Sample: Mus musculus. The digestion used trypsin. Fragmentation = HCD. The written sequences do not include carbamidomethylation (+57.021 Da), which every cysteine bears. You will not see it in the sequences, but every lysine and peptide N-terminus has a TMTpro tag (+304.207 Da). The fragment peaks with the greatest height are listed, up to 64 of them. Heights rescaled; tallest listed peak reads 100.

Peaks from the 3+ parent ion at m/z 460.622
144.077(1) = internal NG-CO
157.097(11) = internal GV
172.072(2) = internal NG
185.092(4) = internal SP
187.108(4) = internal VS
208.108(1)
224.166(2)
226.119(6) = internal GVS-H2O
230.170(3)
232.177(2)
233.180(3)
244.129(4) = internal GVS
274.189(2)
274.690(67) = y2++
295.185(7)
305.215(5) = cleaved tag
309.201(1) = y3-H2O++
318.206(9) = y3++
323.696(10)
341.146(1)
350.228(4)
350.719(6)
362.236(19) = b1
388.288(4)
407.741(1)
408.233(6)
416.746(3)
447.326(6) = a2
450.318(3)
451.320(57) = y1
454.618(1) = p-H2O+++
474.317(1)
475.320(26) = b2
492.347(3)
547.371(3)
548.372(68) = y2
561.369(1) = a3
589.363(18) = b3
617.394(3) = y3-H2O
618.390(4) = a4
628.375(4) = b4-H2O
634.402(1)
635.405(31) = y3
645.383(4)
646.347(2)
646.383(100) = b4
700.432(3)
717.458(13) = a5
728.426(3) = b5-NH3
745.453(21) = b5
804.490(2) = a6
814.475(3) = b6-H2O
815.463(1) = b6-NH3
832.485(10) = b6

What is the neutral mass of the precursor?
From (m/z − 1.00728) × 3 we get 1378.844 Da.

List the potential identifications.
GINGVSPK [near certain]

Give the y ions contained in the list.
y1, y2 and y3.

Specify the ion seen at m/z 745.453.
The m/z 745.453 peak is b5, meaning the first 5 residues (GINGV), charge 1+.

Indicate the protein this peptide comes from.
Large ribosomal subunit protein uL30 (Rpl7, P14148), residues 119 to 126.

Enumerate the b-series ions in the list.
b1, b2, b3, b4, b5 and b6.